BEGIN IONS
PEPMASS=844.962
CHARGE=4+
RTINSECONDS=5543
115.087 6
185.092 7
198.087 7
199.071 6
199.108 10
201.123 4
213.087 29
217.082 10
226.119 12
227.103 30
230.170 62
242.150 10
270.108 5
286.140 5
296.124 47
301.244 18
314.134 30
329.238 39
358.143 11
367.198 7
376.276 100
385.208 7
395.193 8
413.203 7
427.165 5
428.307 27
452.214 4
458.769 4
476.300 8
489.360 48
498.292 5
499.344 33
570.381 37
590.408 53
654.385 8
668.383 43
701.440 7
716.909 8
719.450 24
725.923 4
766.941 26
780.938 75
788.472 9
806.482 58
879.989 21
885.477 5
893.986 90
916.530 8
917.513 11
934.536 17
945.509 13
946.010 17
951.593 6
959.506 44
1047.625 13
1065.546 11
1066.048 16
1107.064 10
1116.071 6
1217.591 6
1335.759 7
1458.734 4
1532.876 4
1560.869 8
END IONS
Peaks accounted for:
376.28 → y1 +K[TMT6plex]
489.36 → y2 +L
590.41 → y3 +T
719.45 → y4 +E
806.48 → y5 +S
934.54 → y6 +Q
1047.63 → y7 +L
329.24 → b1 +[TMT6plex]-V
428.31 → b2 +V
499.34 → b3 +A
570.38 → b4 +A
951.59 → b7 +PQR
476.30 → b7^2
1335.76 → b11
668.38 → b11^2
716.91 → b12^2 +P
1560.87 → b13 +Q
780.94 → b13^2
893.99 → b15^2 +PE
959.51 → b16^2 +M
1065.55 → b18^2 +PD
1116.07 → b19^2 +T
701.44 → y4-H2O
788.47 → y5-H2O
916.53 → y6-H2O
917.51 → y6-NH3
458.77 → y6-H2O^2
885.48 → b15-NH3^2
1107.06 → b19-H2O^2
301.24 → a1
1532.88 → a13
185.09 → PD-CO internal
199.07 → DT-H2O internal
199.11 → EP-CO internal
201.12 → TV internal
213.09 → PD internal
217.08 → DT internal
226.12 → PQ internal
227.10 → EP internal
242.15 → LQ internal
296.12 → PDT-H2O internal
314.13 → PDT internal
358.14 → PEM internal
413.20 → PDTV internal
452.21 → EPQP internal
230.17 → intact tag
1066.05 → b18^2 isotope
Putative peptide: [TMT6plex]-VVAAPQRPGTEPQPEMPDTVLQSETLK[TMT6plex]
Confidence: confident, 99%
Mods: a TMT 6/10/11-plex tag on the N-terminus and a TMT 6/10/11-plex tag on K27; Elemental formula: C142[13C]8H248N36[15N]2O47S; Calculated monoisotopic mass: 3375.8114 Da; Backbone bonds with an ion: 19 of 26; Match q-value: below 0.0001; Source protein: Mitochondrial proton/calcium exchanger protein (LETM1, O95202); Location: 500-526

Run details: This sample is of Homo sapiens origin. The sample: run type: fraction series; material: cells; fraction: 4. Digestion: trypsin. The instrument was Q Exactive HF, and the fragmentation method was HCD.